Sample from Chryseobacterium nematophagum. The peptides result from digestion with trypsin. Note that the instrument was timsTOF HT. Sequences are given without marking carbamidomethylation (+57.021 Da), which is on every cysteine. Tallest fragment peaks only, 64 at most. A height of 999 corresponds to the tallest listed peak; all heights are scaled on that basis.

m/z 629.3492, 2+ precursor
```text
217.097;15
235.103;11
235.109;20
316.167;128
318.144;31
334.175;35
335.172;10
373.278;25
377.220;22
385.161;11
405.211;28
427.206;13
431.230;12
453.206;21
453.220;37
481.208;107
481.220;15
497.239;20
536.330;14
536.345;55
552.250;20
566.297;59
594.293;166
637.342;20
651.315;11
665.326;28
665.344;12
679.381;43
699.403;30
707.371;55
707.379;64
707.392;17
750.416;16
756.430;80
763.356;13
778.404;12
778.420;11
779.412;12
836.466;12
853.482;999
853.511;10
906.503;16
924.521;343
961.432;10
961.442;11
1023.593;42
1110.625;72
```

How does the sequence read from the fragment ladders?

With m/z 629.3492 and charge 2+, the precursor has a neutral mass of 1256.684 Da.

y ions read from the C-terminal end; the starting point is water plus a proton (19.018):
y 373.278: +354.260 = residues left unassigned
y 536.345: +163.067 = Y
y 699.403: +163.058 = Y
y 756.430: +57.027 = G
y 853.482: +97.052 = P
y 924.521: +71.039 = A
y 1023.593: +99.072 = V
y 1110.625: +87.032 = S
Difference between MH+ and the last y ion: 147.07 = F

Here is the b series, read from the N-terminus and starting from a proton (1.007):
b2 235.109: +234.102 = a gap that fits A + Y, or F + S, or H + P (order open)
b3 334.175: +99.066 = V
b4 405.211: +71.036 = A

So far the sequence reads FSVAPGYY[354.260], with masses in place of the unread parts.

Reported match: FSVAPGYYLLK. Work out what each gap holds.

The gap of 354.260 is LLK, calculated 354.263.
Its calculated mass is 1256.681 Da, and the precursor gives 1256.684.

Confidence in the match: 0.99
Fragment annotation:
217.097,b2-H2O
235.109,b2
316.167,b3-H2O
318.144,internal PGY
334.175,b3
373.278,y3
377.220,a4
405.211,b4
481.208,internal PGYY
497.239,internal GYYL
536.345,y4
594.293,internal PGYYL
699.403,y5
707.379,internal PGYYLL
756.430,y6
836.466,y7-NH3
853.482,y7
924.521,y8
1023.593,y9
1110.625,y10